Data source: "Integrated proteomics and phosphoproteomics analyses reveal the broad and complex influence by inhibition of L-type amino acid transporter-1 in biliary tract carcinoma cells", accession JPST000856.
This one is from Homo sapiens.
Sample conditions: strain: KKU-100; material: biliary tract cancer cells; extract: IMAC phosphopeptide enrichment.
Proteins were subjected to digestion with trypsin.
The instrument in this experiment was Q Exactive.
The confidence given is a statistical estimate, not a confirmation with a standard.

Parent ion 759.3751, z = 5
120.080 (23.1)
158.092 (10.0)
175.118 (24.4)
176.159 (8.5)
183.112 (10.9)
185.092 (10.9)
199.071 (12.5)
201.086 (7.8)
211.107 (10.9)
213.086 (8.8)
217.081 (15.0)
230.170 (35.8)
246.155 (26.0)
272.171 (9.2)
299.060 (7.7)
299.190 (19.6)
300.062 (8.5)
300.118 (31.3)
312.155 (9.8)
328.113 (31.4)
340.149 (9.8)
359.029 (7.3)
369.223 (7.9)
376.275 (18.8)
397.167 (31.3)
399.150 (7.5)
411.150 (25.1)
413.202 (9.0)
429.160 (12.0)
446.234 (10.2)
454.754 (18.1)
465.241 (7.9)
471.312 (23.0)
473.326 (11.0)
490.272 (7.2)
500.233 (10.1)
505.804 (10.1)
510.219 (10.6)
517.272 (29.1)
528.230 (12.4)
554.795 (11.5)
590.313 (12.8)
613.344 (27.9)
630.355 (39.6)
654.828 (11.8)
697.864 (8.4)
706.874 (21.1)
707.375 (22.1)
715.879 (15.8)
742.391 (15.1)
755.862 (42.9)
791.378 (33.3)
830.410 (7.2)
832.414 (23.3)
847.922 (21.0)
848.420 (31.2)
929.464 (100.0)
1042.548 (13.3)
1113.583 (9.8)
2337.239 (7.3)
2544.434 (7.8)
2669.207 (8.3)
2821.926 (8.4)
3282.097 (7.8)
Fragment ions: {"y1 +R": 175.12, "y2 +A": 246.16, "y4 +AE": 446.23, "y5 +A": 517.27, "y6 +I": 630.36, "y8 +SD": 832.41, "y9 +P": 929.46, "y9²⁺": 465.24, "y10 +L": 1042.55, "y11 +A": 1113.58, "b1 +[+229.1629]-S[+79.9663]": 397.17, "b4²⁺ +PGK[+229.1629]": 454.75, "b5²⁺ +A": 490.27, "b6²⁺ +E": 554.80, "b7²⁺ +A": 590.31, "b8²⁺ +E": 654.83, "b10²⁺ +SD": 755.86, "b11²⁺ +A": 791.38, "b12²⁺ +L": 847.92, "y1-NH3": 158.09, "b6-H3PO4²⁺": 505.80, "b10-H3PO4²⁺": 706.87, "b11-H3PO4²⁺": 742.39, "PS internal": 185.09, "ES-H2O internal": 199.07, "AE internal": 201.09, "PD internal": 213.09, "ES internal": 217.08, "PSD internal": 300.12, "PDD internal": 328.11, "LPSD internal": 413.20, "PDDT internal": 429.16, "PDDTV internal": 528.23, "whole tag": 230.17, "b10-H3PO4²⁺ iso1": 707.38, "b12²⁺ iso1": 848.42}
Likeliest peptide: [+229.1629]-S[+79.9663]PGK[+229.1629]AEAESDALPDDTVIESEALPSDIAAEAR (0.99)
Mods: a TMT 6/10/11-plex tag on the N-terminus, phosphorylation on S1 and a TMT 6/10/11-plex tag on K4
Calculated mass: 3791.8396 Da
Precursor mass error: -0.1 ppm
Explained intensity: 69%
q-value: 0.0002
Taxon: Homo sapiens